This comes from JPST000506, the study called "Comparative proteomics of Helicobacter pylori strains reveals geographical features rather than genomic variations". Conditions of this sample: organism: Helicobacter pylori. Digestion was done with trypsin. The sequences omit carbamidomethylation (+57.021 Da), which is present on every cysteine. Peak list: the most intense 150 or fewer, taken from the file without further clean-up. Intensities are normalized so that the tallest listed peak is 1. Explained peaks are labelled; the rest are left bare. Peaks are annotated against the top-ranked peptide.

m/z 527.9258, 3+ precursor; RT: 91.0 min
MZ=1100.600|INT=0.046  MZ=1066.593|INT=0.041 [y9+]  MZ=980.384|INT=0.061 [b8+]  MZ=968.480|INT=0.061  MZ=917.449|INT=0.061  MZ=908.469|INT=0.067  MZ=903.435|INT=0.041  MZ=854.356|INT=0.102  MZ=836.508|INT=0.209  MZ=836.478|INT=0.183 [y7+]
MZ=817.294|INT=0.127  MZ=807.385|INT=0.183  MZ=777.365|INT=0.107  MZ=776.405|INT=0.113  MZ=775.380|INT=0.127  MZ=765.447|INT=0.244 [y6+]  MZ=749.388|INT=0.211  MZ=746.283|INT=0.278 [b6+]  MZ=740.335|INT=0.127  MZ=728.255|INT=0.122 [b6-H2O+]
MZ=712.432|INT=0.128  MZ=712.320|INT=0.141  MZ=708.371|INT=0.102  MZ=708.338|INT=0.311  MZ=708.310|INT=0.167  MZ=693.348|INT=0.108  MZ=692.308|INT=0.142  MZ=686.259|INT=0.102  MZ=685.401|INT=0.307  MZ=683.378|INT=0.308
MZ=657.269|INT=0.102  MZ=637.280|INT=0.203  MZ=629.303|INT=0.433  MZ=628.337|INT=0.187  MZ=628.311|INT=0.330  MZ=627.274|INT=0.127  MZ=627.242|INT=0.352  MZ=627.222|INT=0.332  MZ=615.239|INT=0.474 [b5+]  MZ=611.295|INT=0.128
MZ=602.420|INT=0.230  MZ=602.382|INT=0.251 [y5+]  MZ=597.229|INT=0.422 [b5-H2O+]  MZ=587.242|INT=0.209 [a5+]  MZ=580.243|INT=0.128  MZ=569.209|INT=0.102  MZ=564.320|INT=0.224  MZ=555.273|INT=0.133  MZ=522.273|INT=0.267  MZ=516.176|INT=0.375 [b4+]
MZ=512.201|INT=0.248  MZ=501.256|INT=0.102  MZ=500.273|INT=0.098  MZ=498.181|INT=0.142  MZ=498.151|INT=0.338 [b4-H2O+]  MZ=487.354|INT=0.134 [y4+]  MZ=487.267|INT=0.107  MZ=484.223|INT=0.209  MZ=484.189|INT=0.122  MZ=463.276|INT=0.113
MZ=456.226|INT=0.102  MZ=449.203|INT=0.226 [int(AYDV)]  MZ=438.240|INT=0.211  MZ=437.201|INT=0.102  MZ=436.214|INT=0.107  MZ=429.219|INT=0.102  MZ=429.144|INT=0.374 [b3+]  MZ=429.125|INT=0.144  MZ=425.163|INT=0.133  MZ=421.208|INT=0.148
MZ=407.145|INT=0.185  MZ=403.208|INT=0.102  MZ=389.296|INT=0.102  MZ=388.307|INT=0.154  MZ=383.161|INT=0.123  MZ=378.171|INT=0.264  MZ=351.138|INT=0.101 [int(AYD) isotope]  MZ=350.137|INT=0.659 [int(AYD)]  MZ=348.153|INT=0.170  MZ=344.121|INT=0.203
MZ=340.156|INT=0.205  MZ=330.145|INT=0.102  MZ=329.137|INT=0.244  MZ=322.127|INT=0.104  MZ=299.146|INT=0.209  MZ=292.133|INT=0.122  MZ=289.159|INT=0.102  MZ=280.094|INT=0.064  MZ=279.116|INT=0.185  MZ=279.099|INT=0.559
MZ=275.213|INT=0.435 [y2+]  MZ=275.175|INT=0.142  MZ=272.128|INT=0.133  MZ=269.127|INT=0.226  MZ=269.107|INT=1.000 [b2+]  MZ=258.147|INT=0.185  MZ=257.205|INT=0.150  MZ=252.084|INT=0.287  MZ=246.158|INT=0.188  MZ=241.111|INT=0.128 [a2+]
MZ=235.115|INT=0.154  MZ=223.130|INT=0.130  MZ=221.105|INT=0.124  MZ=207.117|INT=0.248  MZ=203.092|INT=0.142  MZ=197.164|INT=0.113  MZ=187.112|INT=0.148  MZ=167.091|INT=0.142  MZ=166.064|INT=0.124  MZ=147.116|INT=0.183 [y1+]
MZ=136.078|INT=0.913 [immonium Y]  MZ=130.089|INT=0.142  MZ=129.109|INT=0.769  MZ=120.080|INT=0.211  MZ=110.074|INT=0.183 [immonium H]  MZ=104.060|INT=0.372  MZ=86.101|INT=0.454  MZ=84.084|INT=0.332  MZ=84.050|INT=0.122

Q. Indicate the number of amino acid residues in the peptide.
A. It has 13 residues.

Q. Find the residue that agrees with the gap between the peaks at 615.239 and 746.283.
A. Taking the difference yields 131.044, in agreement with methionine (M), residue mass 131.040.

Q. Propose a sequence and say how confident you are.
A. MHCSVMAYDVIKK
Probability correct: 99%

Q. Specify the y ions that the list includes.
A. y1, y2, y4, y5, y6, y7 and y9.

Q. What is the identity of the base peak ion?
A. m/z 269.107 represents b2+, namely the first 2 residues (MH), charge 1+.

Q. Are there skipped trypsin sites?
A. Total missed: 1 (after K12).

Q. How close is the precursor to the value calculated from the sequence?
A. Calc. m/z 527.9244, error +2.7 ppm.